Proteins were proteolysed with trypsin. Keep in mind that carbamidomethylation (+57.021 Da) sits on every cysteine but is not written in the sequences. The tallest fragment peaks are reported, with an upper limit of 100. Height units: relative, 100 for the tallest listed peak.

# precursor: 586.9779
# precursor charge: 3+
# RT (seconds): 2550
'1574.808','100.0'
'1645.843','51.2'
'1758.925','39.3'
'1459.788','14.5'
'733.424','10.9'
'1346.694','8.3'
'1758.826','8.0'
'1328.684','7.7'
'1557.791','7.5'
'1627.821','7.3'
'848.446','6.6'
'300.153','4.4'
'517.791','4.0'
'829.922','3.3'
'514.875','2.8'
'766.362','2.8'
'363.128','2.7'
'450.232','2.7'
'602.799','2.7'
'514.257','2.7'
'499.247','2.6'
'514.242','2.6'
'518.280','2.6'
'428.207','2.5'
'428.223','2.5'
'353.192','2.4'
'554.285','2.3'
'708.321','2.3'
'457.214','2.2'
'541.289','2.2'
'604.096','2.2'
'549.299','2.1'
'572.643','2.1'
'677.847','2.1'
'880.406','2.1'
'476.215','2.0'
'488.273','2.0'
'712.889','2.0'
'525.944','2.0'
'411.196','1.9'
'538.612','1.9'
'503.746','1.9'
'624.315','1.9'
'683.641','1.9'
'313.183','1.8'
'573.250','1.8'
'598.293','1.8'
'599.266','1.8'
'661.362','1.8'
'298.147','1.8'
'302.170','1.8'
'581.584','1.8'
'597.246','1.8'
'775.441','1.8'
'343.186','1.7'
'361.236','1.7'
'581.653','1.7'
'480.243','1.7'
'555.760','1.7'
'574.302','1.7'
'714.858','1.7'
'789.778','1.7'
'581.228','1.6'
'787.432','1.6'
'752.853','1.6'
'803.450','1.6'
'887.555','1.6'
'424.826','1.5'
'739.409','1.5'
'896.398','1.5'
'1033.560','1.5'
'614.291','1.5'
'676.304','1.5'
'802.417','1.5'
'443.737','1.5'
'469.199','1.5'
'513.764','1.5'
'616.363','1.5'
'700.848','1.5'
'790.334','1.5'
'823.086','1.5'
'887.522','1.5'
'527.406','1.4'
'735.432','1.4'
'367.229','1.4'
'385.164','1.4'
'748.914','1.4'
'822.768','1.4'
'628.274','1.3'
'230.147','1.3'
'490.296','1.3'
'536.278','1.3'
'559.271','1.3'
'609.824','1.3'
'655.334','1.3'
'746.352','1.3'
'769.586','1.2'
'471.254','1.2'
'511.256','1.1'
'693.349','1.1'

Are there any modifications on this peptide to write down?
No, none to report.

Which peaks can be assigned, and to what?
- y(3), 361.236
- y(6), 733.424
- y(7), 848.446
- y(9), 1033.560
- y(10)^2, 574.302
- y(11)^2, 609.824
- y(12), 1346.694
- y(13), 1459.788
- y(14), 1574.808
- y(15), 1645.843
- b(3), 300.153
- b(5), 541.289
- b(10)^2, 513.764
- y(2)-H2O, 230.147
- y(12)-H2O, 1328.684
- y(14)-NH3, 1557.791
- y(15)-H2O, 1627.821
- b(8)-NH3, 766.362
- parent, 1758.925
- int(LQA), 313.183

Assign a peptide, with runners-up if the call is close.
LADLQANGKDPFQITK (99%)

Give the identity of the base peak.
Ion: y(14). m/z: 1574.808. Corresponds to the last 14 residues (DLQANGKDPFQITK), charge 1+.